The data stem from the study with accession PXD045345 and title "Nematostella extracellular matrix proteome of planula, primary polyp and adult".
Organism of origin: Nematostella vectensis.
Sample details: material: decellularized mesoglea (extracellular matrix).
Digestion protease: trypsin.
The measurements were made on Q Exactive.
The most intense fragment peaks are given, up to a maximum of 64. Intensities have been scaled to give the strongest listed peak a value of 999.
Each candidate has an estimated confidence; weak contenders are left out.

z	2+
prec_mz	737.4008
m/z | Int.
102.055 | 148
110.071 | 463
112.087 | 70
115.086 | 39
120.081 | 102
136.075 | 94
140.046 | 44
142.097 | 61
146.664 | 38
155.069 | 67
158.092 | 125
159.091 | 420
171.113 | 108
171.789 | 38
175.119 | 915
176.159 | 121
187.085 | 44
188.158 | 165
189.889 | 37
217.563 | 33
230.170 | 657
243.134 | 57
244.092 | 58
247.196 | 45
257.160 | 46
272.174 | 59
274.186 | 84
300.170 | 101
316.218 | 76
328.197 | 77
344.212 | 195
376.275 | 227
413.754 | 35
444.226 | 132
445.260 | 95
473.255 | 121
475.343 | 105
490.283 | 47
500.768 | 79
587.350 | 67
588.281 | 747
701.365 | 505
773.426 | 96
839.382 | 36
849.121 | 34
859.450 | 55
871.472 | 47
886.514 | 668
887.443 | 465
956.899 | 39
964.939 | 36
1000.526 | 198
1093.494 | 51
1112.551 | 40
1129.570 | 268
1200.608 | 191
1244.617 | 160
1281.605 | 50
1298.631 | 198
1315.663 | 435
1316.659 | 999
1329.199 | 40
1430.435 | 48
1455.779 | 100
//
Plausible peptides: {"(+229.16)-NEDIWLEAVR": "99%"}
PTMs: a TMT 6/10/11-plex tag on the N-terminus
Formula: C63[13C]4H105N16[15N]O20
Precursor mass error: +3.0 ppm
Backbone bonds with an ion: 9 of 9
Order taken from the database: none
What each peak is:
175.12  y1
274.19  y2
587.35  y5
773.43  y6
886.51  y7
344.21  b1
473.26  b2
588.28  b3
701.37  b4
887.44  b5
1000.53  b6
1129.57  b7
1200.61  b8
158.09  y1-NH3
257.16  y2-NH3
328.20  y3-NH3
1112.55  b7-NH3
316.22  a1
445.26  a2
859.45  a5
171.11  AV internal
243.13  LE internal
272.17  IW-CO internal
300.17  IW internal
102.06  imm E
112.09  imm R-NH3
159.09  imm W
230.17  tag ion